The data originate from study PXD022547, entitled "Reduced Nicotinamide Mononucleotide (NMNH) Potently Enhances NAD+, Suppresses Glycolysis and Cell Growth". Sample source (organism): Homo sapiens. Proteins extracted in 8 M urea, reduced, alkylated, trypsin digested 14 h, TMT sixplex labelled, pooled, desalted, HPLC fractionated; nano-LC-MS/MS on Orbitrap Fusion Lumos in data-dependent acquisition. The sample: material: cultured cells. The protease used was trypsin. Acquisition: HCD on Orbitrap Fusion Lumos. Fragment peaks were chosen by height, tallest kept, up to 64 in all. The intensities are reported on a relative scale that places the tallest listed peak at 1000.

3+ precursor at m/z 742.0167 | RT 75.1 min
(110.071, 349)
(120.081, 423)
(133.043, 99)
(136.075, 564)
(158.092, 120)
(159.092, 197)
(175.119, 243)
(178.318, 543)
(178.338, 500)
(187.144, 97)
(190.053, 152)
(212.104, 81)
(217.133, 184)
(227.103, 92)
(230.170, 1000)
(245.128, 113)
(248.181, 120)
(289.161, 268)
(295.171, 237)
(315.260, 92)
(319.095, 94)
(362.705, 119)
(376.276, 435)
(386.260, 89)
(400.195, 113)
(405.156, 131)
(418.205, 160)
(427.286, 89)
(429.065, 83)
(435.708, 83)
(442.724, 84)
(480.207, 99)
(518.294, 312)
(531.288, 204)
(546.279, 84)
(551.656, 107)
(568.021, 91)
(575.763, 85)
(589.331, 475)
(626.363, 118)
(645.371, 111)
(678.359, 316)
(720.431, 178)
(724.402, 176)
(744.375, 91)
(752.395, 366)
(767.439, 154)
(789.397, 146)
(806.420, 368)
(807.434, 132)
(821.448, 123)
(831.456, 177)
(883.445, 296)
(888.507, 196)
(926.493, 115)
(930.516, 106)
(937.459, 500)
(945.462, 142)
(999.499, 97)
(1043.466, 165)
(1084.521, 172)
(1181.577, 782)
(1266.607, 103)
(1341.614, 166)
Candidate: C(cam)K(tmt)AYMC(cam)PFMQFIEGGR, probability 99%
Precursor error: -0.8 ppm
Intensity explained: 59%
Bond coverage: 13 of 15
Residues the ladder does not order: C1-K2
Assigned peaks:
(110.071, 349) unassigned
(120.081, 423) imm(F)
(133.043, 99) a1
(136.075, 564) imm(Y)
(158.092, 120) y1-NH3
(159.092, 197) unassigned
(175.119, 243) y1
(178.318, 543) unassigned
(178.338, 500) unassigned
(187.144, 97) unassigned
(190.053, 152) unassigned
(212.104, 81) unassigned
(217.133, 184) int PF-CO
(227.103, 92) unassigned
(230.170, 1000) whole tag
(245.128, 113) int PF
(248.181, 120) unassigned
(289.161, 268) y3
(295.171, 237) b3^2
(315.260, 92) unassigned
(319.095, 94) unassigned
(362.705, 119) unassigned
(376.276, 435) unassigned
(386.260, 89) unassigned
(400.195, 113) y4-H2O
(405.156, 131) int C(cam)PF
(418.205, 160) y4
(427.286, 89) unassigned
(429.065, 83) unassigned
(435.708, 83) unassigned
(442.724, 84) unassigned
(480.207, 99) unassigned
(518.294, 312) b2
(531.288, 204) y5
(546.279, 84) unassigned
(551.656, 107) unassigned
(568.021, 91) unassigned
(575.763, 85) unassigned
(589.331, 475) b3
(626.363, 118) unassigned
(645.371, 111) unassigned
(678.359, 316) y6
(720.431, 178) unassigned
(724.402, 176) a4
(744.375, 91) unassigned
(752.395, 366) b4
(767.439, 154) unassigned
(789.397, 146) y7-NH3
(806.420, 368) y7
(807.434, 132) unassigned
(821.448, 123) unassigned
(831.456, 177) unassigned
(883.445, 296) b5
(888.507, 196) unassigned
(926.493, 115) unassigned
(930.516, 106) unassigned
(937.459, 500) y8
(945.462, 142) unassigned
(999.499, 97) unassigned
(1043.466, 165) b6
(1084.521, 172) y9
(1181.577, 782) y10
(1266.607, 103) unassigned
(1341.614, 166) y11